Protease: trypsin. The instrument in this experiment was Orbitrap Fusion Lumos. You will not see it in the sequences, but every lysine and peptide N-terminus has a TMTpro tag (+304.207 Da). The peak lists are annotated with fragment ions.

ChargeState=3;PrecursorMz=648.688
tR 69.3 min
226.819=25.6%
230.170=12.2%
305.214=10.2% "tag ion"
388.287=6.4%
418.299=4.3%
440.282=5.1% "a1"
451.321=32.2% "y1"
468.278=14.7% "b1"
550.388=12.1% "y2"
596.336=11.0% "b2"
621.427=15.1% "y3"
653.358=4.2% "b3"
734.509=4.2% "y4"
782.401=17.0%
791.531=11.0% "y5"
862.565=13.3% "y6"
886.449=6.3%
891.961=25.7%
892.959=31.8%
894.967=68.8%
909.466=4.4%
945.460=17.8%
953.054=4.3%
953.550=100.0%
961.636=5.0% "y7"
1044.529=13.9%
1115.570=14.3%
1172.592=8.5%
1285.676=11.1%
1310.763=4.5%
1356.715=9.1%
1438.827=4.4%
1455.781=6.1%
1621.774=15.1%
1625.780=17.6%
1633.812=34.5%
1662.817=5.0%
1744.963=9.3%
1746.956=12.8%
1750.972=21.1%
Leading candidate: YQGEYVAGLAVK + a potassium ion in place of a proton (+37.956 Da) (site open) (confidence 90%)
Measured neutral mass: 1943.042 Da